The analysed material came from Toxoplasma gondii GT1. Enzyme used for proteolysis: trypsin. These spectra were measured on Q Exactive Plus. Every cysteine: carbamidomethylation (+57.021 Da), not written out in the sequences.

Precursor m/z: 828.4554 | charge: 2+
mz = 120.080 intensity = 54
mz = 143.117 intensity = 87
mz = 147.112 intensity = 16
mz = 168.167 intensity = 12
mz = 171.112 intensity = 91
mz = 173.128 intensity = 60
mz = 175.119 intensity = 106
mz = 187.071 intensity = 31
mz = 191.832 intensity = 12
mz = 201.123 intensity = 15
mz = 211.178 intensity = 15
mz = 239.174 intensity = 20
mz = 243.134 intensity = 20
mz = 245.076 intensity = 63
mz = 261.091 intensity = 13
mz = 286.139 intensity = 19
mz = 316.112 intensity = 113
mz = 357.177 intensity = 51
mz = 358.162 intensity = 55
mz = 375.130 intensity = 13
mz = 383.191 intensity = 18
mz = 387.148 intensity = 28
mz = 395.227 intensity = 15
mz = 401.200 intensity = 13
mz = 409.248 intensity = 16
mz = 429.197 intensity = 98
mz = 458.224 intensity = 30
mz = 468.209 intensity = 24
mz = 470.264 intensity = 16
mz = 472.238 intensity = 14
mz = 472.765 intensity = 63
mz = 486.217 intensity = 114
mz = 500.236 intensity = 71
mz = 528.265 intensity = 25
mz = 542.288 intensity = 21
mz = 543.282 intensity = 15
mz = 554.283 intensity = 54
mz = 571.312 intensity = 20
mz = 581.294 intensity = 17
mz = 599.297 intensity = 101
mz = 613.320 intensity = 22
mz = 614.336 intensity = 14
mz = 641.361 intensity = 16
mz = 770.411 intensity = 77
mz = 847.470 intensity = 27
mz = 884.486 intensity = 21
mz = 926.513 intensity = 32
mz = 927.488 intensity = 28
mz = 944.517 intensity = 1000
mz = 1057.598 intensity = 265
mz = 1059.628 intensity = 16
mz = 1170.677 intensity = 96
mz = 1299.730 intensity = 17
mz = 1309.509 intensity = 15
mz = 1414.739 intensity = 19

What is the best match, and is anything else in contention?
AVADEILPPSFLLDR
Confidence: near certain, 99%

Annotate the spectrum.
175.119 y(1)
847.470 y(7)
944.517 y(8)
472.765 y(8)(2+)
1057.598 y(9)
1170.677 y(10)
1299.730 y(11)
1414.739 y(12)
171.112 b(2)
357.177 b(4)
486.217 b(5)
599.297 b(6)
926.513 y(8)-18
927.488 y(8)-17
641.361 y(11)-18(2+)
468.209 b(5)-18
581.294 b(6)-18
143.117 a(2)
458.224 a(5)
187.071 internal AD
243.134 internal EI
245.076 internal DE
286.139 internal VAD
316.112 internal ADE
358.162 internal DEI
395.227 internal LPPS
429.197 internal ADEI
120.080 Imm-F

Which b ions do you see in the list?
b2, b4, b5 and b6.

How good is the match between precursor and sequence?
Against the calculated m/z of 828.4538, the error is +1.9 ppm.

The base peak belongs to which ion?
For m/z 944.517, the assignment is y(8): the last 8 residues (PPSFLLDR), charge 1+.